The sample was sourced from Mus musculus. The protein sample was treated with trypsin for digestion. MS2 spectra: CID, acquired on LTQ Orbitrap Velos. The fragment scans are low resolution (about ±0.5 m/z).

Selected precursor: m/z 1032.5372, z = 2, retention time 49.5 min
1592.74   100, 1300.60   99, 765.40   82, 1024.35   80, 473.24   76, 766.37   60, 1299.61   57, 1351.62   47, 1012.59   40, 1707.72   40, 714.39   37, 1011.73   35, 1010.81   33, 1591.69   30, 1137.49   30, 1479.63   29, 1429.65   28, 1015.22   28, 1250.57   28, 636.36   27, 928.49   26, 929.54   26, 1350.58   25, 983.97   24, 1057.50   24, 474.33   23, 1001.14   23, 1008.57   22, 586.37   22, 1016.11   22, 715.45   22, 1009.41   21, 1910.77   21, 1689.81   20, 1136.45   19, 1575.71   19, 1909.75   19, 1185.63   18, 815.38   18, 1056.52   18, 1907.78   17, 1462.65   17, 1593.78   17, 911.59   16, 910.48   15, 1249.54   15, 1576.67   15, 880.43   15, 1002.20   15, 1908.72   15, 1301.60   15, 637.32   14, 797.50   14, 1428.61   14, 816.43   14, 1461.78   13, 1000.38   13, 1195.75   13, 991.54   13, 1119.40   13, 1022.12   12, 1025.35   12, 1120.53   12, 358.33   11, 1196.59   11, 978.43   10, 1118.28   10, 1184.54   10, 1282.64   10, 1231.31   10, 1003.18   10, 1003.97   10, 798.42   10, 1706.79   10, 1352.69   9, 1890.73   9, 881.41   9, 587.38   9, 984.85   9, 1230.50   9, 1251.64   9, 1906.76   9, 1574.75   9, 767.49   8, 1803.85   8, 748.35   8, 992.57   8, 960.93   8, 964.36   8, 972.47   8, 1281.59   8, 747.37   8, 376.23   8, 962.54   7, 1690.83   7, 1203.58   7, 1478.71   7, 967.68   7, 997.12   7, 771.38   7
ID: [TMT6plex]-QDLQTLQQDEFLNSR
P(correct): 0.99
PTMs: a TMT 6/10/11-plex tag on the N-terminus; Calculated mass: 2063.0486 Da; Precursor error: +5.4 ppm; Matched intensity: 41%; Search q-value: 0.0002; From protein: Aftiphilin (Aftph, Q80WT5); Position in protein: 315-329; Organism: Mus musculus; Stretches of unproven order: N13-R15
Fragment assignments: b1 = 358.33, y3 = 376.23, b2 = 473.24, b2 13C = 474.33, b3 = 586.37, b3 13C = 587.38, y5 = 636.36, y5 13C = 637.32, b4 = 714.39, b4 13C = 715.45, y6-H2O = 747.37, y6-NH3 = 748.35, y6 = 765.40, b5-H2O = 797.50, b5 = 815.38, y7 = 880.43, y7 13C = 881.41, b6-H2O = 910.48, b6 = 928.49, y8 = 1008.57, precursor-NH3++ = 1024.35, b7 = 1056.52, y9 = 1136.45, b8 = 1184.54, y10 = 1249.54, b9-H2O = 1281.59, b9-NH3 = 1282.64, b9 = 1299.61, y11 = 1350.58, b10 = 1428.61, y12 = 1478.71, y13-NH3 = 1574.75, b11 = 1575.71, b11 13C = 1576.67, y13 = 1591.69, y14-NH3 = 1689.81, y14-NH3 13C = 1690.83, y14 = 1706.79